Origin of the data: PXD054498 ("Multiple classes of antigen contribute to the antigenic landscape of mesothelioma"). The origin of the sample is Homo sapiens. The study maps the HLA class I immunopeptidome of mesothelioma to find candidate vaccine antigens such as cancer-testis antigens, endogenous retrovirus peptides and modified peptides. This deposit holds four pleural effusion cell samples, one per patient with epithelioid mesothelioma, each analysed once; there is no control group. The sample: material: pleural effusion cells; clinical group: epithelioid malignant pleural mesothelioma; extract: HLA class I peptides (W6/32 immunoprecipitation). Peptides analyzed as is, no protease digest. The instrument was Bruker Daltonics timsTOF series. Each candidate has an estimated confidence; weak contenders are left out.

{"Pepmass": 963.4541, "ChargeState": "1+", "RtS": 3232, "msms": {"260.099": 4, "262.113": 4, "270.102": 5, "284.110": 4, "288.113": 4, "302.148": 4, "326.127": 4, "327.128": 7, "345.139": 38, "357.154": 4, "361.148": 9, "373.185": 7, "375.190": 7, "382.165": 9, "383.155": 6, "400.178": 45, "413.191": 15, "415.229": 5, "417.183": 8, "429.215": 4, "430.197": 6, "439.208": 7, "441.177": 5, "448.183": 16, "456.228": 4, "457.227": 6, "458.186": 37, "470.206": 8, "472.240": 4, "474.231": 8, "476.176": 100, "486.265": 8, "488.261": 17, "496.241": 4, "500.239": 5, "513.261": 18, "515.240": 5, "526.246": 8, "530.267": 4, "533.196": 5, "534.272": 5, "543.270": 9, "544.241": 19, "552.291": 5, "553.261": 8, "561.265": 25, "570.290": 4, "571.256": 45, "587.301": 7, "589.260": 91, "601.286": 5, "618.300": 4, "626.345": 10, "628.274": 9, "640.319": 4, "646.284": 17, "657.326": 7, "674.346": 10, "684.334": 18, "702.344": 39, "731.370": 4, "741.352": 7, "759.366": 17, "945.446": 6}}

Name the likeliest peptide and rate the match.
1. DTAGMILGW (prob. 99%)

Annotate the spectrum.
internal-AGM = 260.099, y2+ = 262.113, b3+ = 288.113, internal-GMI = 302.148, b4-H2O+ = 327.128, b4+ = 345.139, internal-TAGM = 361.148, internal-AGMI = 373.185, y3+ = 375.190, internal-GMIL = 415.229, a5+ = 448.183, b5+ = 476.176, a6+ = 561.265, b6-H2O+ = 571.256, b6+ = 589.260, a7+ = 674.346, b7-H2O+ = 684.334, b7+ = 702.344, a8+ = 731.370, b8-H2O+ = 741.352, b8+ = 759.366, p-H2O+ = 945.446

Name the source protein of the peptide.
Presenilin-associated rhomboid-like protein, mitochondrial (PARL, Q9H300), residues 319 to 327.

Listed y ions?
y2 and y3.

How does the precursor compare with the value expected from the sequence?
m/z calculated: 963.4604. Resulting error: -6.6 ppm.

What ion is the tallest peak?
You are looking at b5+ at m/z 476.176, which corresponds to the first 5 residues (DTAGM), charge 1+.